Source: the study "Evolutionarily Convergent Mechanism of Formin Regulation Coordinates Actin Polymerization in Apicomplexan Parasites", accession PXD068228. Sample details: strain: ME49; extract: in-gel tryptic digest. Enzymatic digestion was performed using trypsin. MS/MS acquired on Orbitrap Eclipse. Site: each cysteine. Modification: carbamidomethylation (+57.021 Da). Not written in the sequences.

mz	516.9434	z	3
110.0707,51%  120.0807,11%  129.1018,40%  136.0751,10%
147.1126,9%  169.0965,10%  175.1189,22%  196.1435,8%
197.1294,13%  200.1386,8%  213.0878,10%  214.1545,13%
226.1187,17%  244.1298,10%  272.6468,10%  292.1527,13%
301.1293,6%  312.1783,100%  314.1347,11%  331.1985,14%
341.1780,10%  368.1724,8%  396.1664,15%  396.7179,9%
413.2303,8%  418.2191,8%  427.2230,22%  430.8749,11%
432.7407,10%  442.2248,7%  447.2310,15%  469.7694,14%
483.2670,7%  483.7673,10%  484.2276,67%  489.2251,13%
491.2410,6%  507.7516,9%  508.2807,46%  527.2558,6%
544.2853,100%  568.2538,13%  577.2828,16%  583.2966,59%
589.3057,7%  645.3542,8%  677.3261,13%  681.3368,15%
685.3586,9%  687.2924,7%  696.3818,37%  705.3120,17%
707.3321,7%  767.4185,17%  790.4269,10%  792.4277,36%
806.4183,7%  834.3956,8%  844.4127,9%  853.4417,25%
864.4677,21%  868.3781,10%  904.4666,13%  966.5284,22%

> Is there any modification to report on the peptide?
No, none.

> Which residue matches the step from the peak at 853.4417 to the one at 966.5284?
With a residue mass of 113.0841, leucine or isoleucine (L/I) matches the gap of 113.0867.

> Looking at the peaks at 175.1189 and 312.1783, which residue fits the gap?
The gap amounts to 137.0594; the matching residue is histidine (H) at residue mass 137.0589.

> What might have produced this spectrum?
DKKPDTPALVGDHR 98%

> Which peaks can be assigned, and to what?
| m/z | ion |
|---|---|
| 175.1189 | y1 |
| 312.1783 | y2 |
| 484.2276 | y4 |
| 583.2966 | y5 |
| 292.1527 | y5^2+ |
| 696.3818 | y6 |
| 767.4185 | y7 |
| 864.4677 | y8 |
| 432.7407 | y8^2+ |
| 483.2670 | y9^2+ |
| 589.3057 | y11^2+ |
| 244.1298 | b2 |
| 685.3586 | b6 |
| 853.4417 | b8 |
| 427.2230 | b8^2+ |
| 966.5284 | b9 |
| 483.7673 | b9^2+ |
| 226.1187 | b2-18 |
| 418.2191 | b8-18^2+ |
| 169.0965 | internal PA |
| 213.0878 | internal PD |
| 314.1347 | internal PDT |
| 110.0707 | H immonium |

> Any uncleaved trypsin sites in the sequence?
1 (after K2).

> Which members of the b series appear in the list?
b2, b6, b8 and b9.

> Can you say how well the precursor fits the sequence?
Referenced to the computed m/z of 516.9425, the error is +1.8 ppm.